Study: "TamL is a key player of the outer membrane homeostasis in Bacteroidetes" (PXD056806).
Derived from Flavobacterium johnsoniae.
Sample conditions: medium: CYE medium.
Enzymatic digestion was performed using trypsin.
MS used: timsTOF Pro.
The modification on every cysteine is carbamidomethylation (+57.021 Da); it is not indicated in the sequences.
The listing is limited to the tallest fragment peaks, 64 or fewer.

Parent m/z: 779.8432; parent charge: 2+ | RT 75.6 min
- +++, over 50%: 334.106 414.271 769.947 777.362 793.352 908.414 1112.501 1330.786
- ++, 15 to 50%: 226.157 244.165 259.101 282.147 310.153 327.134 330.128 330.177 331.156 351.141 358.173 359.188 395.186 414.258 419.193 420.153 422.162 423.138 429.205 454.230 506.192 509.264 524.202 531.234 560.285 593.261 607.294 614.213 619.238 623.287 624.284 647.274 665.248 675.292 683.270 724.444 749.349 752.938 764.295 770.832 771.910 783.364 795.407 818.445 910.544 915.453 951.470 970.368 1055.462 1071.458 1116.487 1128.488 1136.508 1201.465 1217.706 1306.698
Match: M[Oxidation]GELGFMGMMVDPK [high, 99%]
Modifications: oxidation on M1
Matched intensity: 24%
Measured neutral mass: 1557.672 Da
What each peak is: 244.17 (y(2)); 334.11 (b(3)); 359.19 (y(3)); 764.30 (b(7)-H2O); 770.83 (p-H2O++); 777.36 (y(7)); 908.41 (y(8)); 970.37 (b(9)); 1055.46 (y(9)); 1112.50 (y(10))